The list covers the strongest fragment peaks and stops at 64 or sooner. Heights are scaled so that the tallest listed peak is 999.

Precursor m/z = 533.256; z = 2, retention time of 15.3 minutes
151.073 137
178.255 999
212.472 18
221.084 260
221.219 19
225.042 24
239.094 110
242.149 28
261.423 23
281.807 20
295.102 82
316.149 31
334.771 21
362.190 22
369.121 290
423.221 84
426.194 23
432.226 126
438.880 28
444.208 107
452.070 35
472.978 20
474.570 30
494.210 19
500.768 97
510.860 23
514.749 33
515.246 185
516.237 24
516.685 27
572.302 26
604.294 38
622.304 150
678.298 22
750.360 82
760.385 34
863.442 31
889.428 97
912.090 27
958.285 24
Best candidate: SDLQKTSEGT (almost certain, 99%)
Elemental formula: C42H72N12O20 | Monoisotopic mass: 1064.4986 Da | Intensity explained: 24% | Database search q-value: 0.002 | Organism: Homo sapiens | Order not fixed by the main ion series: S1-D2, T6-S7, G9-T10
Fragment ions: 316.149 = b3; 423.221 = y8-H2O++; 426.194 = b4-H2O; 432.226 = y8++; 444.208 = b4; 494.210 = y5; 572.302 = b5; 604.294 = y6-H2O; 622.304 = y6; 750.360 = y7; 760.385 = b7; 863.442 = y8; 889.428 = b8

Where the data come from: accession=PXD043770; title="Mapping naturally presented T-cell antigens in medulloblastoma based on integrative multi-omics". Biological source: Homo sapiens. Recorded for this sample: material: brain tumor tissue; clinical group: medulloblastoma; extract: HLA class I immunoprecipitation (W6/32). The spectra come from peptides that were not subjected to protease digestion. Precursors were fragmented using CID; instrument: Orbitrap Fusion Lumos.